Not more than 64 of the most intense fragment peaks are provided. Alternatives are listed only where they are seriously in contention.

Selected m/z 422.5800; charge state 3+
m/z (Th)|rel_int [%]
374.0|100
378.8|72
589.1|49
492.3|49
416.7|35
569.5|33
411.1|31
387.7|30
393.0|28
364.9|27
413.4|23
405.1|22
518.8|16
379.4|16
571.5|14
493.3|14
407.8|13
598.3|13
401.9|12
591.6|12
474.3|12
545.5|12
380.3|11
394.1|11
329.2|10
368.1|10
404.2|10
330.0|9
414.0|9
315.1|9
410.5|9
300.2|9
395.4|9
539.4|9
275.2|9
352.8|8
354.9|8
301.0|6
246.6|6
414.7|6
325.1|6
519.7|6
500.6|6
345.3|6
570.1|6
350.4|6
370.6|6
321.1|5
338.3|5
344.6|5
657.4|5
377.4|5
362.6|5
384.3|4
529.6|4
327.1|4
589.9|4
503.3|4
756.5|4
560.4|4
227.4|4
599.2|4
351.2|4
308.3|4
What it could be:
  AGTFK[Carbamidomethyl]LVFTPK (0.80)
Measured neutral mass: 1264.718 Da
Labelled peaks: b7-H2O^2 = 378.8, y4 = 492.3, p-H2O^3 = 416.7, y9^2 = 569.5, b7^2 = 387.7, y8^2 = 518.8, y4 M+1 = 493.3, y10^2 = 598.3, y4-H2O = 474.3, y6^2 = 352.8, y3 = 345.3, b6^2 = 338.3, b4 = 377.4

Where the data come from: Taxonomy: Mus musculus. The sample: strain: C57BL/6J; material: soleus muscle; treatment: hypergravity. The peptides result from digestion with trypsin. Run on LTQ Orbitrap Elite. Fragment m/z values are accurate only to about 0.5.